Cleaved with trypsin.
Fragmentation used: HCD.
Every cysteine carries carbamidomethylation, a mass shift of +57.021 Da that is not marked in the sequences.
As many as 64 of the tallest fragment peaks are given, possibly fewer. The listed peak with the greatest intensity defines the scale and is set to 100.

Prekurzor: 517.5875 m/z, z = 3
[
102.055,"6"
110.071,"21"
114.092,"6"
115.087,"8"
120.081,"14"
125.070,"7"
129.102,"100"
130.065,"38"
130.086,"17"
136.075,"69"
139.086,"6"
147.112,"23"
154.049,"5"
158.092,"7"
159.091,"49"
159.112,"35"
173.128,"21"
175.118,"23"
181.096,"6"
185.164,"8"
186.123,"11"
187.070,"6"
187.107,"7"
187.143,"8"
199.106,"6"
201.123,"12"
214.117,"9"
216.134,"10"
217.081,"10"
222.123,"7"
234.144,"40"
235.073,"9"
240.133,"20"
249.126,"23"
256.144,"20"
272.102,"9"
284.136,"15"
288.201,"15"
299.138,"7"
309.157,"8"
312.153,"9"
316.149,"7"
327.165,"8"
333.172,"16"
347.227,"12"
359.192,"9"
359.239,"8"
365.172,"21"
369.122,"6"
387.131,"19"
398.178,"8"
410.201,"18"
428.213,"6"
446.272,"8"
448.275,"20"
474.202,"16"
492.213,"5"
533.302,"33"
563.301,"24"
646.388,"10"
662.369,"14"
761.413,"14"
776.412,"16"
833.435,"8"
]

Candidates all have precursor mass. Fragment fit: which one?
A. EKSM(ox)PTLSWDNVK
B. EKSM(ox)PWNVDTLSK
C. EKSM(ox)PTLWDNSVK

B - EKSM(ox)PWNVDTLSK.

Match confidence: 99%
Peak identities: y1 +K = 147.112; y2 +S = 234.144; y3 +L = 347.227; y4 +T = 448.275; y5 +D = 563.301; y6 +V = 662.369; y7 +N = 776.412; b4 = 492.213; y1-H2O = 129.102; y1-NH3 = 130.086; y2-H2O = 216.134; b2-H2O = 240.133; b3-H2O = 327.165; b4-CH4SO = 428.213; b4-H2O = 474.202; a1 = 102.055; VDT internal = 316.149; PWN internal = 398.178; imm(W) = 159.091